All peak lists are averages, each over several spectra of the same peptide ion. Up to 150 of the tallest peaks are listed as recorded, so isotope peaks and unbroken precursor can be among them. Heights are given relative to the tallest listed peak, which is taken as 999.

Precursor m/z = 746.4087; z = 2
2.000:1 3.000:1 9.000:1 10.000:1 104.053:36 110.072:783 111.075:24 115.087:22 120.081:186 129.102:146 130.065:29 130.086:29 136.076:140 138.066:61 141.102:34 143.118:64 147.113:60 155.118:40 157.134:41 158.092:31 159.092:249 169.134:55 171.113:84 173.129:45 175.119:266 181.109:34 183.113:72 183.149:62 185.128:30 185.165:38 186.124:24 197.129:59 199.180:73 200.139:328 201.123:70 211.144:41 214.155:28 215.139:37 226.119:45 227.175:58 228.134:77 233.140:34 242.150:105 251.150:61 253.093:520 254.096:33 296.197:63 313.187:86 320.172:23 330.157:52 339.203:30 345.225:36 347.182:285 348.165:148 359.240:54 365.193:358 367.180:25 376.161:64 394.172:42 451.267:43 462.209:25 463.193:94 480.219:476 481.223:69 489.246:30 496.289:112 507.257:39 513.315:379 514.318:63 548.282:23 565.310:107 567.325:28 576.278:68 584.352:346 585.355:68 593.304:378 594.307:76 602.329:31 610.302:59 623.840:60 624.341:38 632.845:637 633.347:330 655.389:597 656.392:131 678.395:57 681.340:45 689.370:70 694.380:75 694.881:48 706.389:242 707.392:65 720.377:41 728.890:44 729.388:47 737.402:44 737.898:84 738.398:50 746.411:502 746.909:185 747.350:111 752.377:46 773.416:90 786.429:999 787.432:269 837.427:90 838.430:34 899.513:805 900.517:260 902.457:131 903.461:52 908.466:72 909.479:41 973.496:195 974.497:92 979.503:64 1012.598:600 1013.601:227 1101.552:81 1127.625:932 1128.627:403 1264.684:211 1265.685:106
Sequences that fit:
#1 NLHDLLMAAPAGLR [confident]
Mods: none
Elemental formula: C65H110N20O18S
Theoretical neutral mass: 1490.8028 Da
Intensity explained: 80%
Backbone bonds with an ion: 10 of 13
Protein's organism: Escherichia coli
Stretches of unproven order: N1-L2, P10-A11, G12-L13
What each peak is: 175.12 [y1] | 345.23 [y3] | 513.32 [y5] | 584.35 [y6] | 655.39 [y7] | 786.43 [y8] | 899.51 [y9] | 1012.60 [y10] | 1127.63 [y11] | 1264.68 [y12] | 632.85 [y12^2+] | 228.13 [b2] | 365.19 [b3] | 480.22 [b4] | 593.30 [b5] | 706.39 [b6] | 837.43 [b7] | 908.47 [b8] | 979.50 [b9] | 158.09 [y1-NH3] | 496.29 [y5-NH3] | 567.33 [y6-NH3] | 623.84 [y12-H2O^2+] | 347.18 [b3-H2O] | 348.17 [b3-NH3] | 462.21 [b4-H2O] | 463.19 [b4-NH3] | 576.28 [b5-NH3] | 200.14 [a2] | 565.31 [a5] | 678.40 [a6] | 737.40 [p-H2O^2+] | 737.90 [p-NH3^2+] | 746.41 [p^2+] | 143.12 [internal GL-CO] | 171.11 [internal GL] | 199.18 [internal LL-CO] | 226.12 [internal PAG] | 227.18 [internal LL] | 242.15 [internal AGL] | 251.15 [internal LH] | 253.09 [internal HD] | 339.20 [internal PAGL] | 104.05 [imm(M)] | 110.07 [imm(H)] | 111.08 [imm(H) isotope] | 254.10 [internal HD isotope] | 481.22 [b4 isotope] | 514.32 [y5 isotope] | 585.36 [y6 isotope] | 594.31 [b5 isotope] | 624.34 [y12-H2O^2+ isotope] | 633.35 [y12^2+ isotope] | 656.39 [y7 isotope] | 707.39 [b6 isotope] | 738.40 [p-NH3^2+ isotope] | 746.91 [p^2+ isotope] | 787.43 [y8 isotope] | 838.43 [b7 isotope] | 900.52 [y9 isotope] | 909.48 [b8 isotope] | 1013.60 [y10 isotope] | 1128.63 [y11 isotope] | 1265.69 [y12 isotope]

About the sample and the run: The sample derives from Escherichia coli. For these spectra the fragmentation method was HCD.